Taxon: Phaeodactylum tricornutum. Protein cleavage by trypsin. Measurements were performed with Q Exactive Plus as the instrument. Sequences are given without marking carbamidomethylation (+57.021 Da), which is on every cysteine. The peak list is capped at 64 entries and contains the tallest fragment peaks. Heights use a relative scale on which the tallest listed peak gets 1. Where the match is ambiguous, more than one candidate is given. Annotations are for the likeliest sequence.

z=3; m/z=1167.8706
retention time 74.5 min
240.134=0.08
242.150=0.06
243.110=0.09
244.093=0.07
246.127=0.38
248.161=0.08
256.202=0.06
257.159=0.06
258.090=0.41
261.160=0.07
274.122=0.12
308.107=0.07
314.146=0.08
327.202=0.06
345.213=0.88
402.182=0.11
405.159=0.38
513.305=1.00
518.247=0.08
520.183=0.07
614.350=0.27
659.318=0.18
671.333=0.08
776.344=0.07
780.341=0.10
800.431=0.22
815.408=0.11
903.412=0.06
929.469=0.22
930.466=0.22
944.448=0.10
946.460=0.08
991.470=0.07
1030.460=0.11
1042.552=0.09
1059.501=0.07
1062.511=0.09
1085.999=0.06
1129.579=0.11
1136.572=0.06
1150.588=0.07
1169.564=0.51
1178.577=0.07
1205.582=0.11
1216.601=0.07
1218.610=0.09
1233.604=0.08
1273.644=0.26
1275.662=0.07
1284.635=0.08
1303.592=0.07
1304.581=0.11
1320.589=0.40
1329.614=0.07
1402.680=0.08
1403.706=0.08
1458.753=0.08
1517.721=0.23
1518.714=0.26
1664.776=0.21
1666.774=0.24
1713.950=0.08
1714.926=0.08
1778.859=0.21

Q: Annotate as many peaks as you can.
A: 513.305: y5, 345.213: y3, 258.090: int(PC), 1320.589: b11, 405.159: int(PCF), 246.127: a2, 614.350: y6, 1273.644: y12, 1518.714: y14+i, 1517.721: y14, 930.466: y8+i, 929.469: y8, 800.431: y7, 1664.776: y15, 659.318: b5, 274.122: b2, 815.408: b7, 1129.579: y10, 402.182: b3, 780.341: b13-H2O²⁺, 944.448: b8, 1042.552: y9, 1402.680: y13, 248.161: y2, 518.247: int(PCFL), 244.093: int(EN), 520.183: int(FDPC), 1216.601: y11, 261.160: int(FL), 308.107: int(CF), 327.202: y3-H2O, 242.150: int(IQ), 257.159: y5²⁺

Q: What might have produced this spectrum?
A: CIQKEGVENFDPCFLFDEGSSIEWTPAPTK - very strong